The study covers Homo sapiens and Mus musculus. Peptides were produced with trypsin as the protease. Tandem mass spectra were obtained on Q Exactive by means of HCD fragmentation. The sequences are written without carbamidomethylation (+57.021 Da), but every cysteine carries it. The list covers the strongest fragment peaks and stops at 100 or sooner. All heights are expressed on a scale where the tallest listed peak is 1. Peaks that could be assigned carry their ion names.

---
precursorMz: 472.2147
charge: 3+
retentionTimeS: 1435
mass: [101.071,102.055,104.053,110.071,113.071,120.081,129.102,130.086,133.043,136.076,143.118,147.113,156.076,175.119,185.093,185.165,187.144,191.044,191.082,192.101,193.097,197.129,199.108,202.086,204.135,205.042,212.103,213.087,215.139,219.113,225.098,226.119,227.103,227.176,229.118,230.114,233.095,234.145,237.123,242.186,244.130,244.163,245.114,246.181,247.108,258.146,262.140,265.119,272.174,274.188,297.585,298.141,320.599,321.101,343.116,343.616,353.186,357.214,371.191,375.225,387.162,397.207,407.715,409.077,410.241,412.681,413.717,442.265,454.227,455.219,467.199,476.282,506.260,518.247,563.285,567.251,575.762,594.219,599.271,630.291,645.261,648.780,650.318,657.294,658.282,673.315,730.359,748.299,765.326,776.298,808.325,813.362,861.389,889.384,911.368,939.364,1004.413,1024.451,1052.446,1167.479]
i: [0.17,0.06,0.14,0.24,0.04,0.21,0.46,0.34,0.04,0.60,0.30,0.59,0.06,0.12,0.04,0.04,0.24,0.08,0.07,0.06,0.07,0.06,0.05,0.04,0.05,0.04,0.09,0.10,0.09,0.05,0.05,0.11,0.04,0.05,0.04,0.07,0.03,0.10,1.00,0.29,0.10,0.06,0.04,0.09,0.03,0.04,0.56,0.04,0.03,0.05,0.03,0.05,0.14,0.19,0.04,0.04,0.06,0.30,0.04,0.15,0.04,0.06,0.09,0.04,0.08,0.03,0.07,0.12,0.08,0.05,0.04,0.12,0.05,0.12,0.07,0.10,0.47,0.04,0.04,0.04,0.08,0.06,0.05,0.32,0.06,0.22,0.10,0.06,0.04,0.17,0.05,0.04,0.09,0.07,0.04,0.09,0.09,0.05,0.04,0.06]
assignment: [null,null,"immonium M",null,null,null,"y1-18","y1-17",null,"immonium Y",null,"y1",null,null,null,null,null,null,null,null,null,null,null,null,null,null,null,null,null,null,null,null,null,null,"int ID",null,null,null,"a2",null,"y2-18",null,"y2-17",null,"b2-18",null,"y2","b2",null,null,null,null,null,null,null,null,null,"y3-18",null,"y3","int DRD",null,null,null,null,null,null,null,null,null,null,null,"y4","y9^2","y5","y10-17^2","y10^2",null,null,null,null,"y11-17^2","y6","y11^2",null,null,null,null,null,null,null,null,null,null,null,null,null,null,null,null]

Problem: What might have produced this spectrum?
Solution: TYDRDNSGMIDK [99%]

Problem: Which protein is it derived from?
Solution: Programmed cell death protein 6 (PDCD6, O75340, Homo sapiens), residues 101 to 112 (not unique: other genes encoding it, 1).